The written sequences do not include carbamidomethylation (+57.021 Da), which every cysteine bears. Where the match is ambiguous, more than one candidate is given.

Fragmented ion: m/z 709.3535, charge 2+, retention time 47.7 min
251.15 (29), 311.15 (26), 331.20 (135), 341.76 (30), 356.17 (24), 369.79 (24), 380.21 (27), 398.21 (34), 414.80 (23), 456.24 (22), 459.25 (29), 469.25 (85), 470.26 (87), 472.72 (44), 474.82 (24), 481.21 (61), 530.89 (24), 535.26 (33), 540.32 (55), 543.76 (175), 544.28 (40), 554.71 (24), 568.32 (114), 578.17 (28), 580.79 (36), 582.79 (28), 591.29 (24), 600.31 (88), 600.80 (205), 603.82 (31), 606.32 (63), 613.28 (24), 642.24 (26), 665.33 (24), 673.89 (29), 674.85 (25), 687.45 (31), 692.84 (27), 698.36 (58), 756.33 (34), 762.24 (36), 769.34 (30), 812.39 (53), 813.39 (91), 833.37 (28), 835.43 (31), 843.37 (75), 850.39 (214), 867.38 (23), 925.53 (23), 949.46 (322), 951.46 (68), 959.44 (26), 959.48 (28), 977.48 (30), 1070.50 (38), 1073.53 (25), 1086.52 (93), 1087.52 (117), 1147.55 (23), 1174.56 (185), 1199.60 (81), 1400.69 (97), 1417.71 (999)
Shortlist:
- AFIHVEDFQSPK | secure
Molecular formula: C66H96N16O19; Explained intensity: 64%; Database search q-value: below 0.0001
Fragment ions:
internal IH 251.15
y3 331.20
y4 459.25
b4 469.25
b9-18^2 535.26
a5 540.32
y9^2 543.76
b5 568.32
y10-18^2 591.29
y10^2 600.31
y5 606.32
y11-17^2 665.33
b7 812.39
y7-17 833.37
y7 850.39
y8 949.46
b8 959.48
b9-17 1070.50
y9 1086.52
b9 1087.52
b10 1174.56
y10 1199.60
precursor 1417.71

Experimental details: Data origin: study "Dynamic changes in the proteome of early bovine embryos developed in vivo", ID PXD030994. The specimen is from Bos taurus. Experimental condition: strain: Holstein (donor dams); material: pooled embryos; setting: developed in vivo; time: blastocyst. Proteins were digested with trypsin. Analysis was carried out on timsTOF Pro.